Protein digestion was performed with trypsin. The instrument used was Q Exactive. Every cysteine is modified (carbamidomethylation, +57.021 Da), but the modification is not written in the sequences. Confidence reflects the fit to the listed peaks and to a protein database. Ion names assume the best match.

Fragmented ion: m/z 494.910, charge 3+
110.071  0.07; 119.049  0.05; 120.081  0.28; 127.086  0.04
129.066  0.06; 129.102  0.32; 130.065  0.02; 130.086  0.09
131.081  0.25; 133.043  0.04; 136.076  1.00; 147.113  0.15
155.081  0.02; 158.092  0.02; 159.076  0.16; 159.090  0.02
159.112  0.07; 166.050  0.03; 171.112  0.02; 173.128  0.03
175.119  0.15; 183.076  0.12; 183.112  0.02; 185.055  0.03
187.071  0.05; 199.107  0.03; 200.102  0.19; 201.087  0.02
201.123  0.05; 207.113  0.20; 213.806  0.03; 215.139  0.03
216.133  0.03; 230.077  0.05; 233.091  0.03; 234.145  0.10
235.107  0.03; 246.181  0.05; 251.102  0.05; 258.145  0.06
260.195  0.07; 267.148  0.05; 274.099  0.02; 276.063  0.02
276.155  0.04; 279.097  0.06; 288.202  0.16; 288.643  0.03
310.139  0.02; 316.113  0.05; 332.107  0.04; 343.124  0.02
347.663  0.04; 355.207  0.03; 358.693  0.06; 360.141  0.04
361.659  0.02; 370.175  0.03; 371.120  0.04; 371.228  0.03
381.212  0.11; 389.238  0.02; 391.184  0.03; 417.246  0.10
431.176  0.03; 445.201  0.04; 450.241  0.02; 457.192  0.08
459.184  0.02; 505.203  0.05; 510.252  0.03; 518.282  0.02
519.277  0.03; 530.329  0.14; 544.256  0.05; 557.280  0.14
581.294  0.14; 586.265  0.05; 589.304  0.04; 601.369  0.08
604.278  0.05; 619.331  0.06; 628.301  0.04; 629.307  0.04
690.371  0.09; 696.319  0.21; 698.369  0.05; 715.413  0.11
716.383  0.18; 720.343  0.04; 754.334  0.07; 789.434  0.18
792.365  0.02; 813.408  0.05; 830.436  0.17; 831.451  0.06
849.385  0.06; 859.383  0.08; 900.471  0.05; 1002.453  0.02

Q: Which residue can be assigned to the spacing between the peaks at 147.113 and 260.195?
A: The spacing comes out at 113.082. That corresponds to leucine or isoleucine (L/I), residue mass 113.084.

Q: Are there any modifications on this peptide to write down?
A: No modifications to list.

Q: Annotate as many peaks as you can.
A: y1-18 at 129.10 | y1-17 at 130.09 | a1 at 133.04 | immonium Y at 136.08 | y1 at 147.11 | y2 at 260.20 | b2 at 276.06 | y6(2+) at 358.69 | internal-TEE at 360.14 | y3-18 at 371.23 | y3 at 389.24 | internal-PTEE at 457.19 | b4 at 505.20 | y4 at 518.28 | b5-18 at 586.27 | b5 at 604.28 | y5 at 619.33 | y6-18 at 698.37 | y6 at 716.38

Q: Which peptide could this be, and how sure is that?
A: CDKTVYPTEELK (prob. 99%)
Probable second peptide in the scan: RVWDYEIKDEK (3+), giving y2 at 276.16 | y3 at 391.18 | y4 at 519.28 | b4 at 557.28 | b5 at 720.34 | b6 at 849.39